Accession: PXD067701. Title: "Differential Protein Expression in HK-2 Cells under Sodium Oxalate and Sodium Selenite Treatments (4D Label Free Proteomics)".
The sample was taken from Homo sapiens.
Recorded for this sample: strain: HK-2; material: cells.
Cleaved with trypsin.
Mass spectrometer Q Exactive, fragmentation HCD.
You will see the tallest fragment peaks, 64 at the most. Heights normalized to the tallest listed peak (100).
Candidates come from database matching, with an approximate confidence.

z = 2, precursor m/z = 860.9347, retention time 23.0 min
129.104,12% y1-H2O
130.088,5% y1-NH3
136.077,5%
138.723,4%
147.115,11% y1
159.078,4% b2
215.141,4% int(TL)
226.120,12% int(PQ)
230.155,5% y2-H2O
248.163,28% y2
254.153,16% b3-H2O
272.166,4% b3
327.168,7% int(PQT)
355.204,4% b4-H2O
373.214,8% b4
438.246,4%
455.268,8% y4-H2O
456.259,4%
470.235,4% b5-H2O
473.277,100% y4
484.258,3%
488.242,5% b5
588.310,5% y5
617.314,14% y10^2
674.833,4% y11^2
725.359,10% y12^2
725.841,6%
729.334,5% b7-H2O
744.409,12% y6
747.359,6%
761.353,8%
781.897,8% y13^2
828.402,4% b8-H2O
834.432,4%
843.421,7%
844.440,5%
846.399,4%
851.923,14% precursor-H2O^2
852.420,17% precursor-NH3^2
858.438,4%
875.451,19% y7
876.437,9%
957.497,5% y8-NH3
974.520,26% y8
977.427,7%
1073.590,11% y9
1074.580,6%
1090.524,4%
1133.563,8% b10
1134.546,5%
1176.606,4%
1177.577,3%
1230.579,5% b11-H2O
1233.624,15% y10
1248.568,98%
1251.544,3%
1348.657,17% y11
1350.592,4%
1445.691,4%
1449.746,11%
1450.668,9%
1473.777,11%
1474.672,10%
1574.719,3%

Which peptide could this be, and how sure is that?
GTLTDC(cam)VVMRDPQTK
Chance of being right: 0.99
Competing matches: none